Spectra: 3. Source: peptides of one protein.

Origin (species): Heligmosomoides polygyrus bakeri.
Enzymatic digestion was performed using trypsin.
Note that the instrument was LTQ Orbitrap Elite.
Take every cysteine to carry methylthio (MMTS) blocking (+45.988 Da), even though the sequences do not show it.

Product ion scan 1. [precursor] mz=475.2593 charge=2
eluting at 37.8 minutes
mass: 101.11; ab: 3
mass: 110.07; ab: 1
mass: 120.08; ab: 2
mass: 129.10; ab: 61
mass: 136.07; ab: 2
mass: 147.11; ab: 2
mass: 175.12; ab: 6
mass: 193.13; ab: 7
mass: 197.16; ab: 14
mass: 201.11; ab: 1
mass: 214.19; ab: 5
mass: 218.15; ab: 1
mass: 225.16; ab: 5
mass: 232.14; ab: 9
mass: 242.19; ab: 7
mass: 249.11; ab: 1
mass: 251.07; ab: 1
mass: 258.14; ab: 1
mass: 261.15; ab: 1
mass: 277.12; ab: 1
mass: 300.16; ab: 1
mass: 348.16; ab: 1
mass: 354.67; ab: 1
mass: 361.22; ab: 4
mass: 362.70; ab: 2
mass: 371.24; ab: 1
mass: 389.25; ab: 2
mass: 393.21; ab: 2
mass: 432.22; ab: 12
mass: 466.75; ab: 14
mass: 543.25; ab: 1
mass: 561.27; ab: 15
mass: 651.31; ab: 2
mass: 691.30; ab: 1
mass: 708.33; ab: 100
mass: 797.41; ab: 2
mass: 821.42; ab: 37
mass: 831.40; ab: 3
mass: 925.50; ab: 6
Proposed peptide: KIFEAEGR (99%)
Labelled peaks: y1 = 175.12 | y2 = 232.14 | y4 = 432.22 | y5 = 561.27 | y6 = 708.33 | y6++ = 354.67 | y7 = 821.42 | b2 = 242.19 | b3 = 389.25 | y5-H2O = 543.25 | y6-NH3 = 691.30 | b2-NH3 = 225.16 | b3-H2O = 371.24 | a1 = 101.11 | a2 = 214.19 | prec-NH3++ = 466.75 | int FE = 277.12 | int FEA = 348.16 | immonium F = 120.08

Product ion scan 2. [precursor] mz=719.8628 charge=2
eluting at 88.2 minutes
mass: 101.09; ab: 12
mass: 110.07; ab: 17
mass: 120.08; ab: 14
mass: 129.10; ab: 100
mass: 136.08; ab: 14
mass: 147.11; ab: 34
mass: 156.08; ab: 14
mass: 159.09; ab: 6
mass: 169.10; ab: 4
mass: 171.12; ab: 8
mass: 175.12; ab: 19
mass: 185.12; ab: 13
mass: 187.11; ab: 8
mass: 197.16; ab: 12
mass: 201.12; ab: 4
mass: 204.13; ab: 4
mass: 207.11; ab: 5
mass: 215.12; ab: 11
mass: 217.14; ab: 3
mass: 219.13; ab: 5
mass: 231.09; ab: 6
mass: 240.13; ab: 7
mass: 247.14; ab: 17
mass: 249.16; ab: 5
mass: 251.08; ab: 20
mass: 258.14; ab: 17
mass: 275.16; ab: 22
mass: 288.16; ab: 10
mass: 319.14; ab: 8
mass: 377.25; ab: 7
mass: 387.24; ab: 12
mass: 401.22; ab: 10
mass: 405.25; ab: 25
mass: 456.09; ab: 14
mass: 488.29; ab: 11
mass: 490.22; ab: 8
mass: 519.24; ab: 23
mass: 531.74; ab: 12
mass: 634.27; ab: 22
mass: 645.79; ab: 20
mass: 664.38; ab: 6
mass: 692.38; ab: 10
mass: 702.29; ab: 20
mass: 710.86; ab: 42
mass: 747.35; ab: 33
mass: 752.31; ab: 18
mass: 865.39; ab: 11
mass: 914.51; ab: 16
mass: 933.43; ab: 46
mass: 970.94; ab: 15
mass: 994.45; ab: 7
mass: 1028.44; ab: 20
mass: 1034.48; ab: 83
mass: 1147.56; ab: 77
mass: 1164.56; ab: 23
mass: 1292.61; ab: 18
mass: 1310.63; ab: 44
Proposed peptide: KYLTWLDDEQK (99%)
Labelled peaks: y4 = 519.24 | y5 = 634.27 | y6 = 747.35 | y7 = 933.43 | y8 = 1034.48 | y9 = 1147.56 | y10 = 1310.63 | b3 = 405.25 | b5 = 692.38 | b9 = 1164.56 | b10 = 1292.61 | y1-H2O = 129.10 | b3-H2O = 387.24 | b4-H2O = 488.29 | a3 = 377.25 | a5 = 664.38 | prec-H2O++ = 710.86 | int LTW = 401.22 | immonium Y = 136.08 | immonium W = 159.09

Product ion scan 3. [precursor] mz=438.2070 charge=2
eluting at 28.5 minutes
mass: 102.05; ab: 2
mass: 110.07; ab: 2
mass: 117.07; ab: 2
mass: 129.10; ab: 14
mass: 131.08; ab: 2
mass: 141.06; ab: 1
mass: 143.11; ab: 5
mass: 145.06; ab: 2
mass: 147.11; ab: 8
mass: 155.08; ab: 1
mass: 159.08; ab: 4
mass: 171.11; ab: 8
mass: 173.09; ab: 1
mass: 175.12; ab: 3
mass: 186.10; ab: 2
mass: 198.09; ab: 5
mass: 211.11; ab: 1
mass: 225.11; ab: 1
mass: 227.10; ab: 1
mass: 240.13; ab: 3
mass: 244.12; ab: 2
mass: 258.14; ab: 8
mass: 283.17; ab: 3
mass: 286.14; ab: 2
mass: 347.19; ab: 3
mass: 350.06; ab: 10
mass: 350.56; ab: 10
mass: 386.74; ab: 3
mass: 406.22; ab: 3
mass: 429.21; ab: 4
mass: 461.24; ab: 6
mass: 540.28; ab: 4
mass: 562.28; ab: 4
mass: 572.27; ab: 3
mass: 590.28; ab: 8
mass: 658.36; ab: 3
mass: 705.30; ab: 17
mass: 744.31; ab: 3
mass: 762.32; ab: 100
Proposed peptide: IGDENAEK (99%)
Labelled peaks: y1 = 147.11 | y3 = 347.19 | y4 = 461.24 | y5 = 590.28 | y6 = 705.30 | y7 = 762.32 | b3 = 286.14 | y1-H2O = 129.10 | y5-H2O = 572.27 | y7-H2O = 744.31 | a3 = 258.14 | prec-H2O++ = 429.21 | immonium E = 102.05

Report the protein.
F-BAR domain-containing protein (HPBE_LOCUS9834, A0A3P7ZEG5).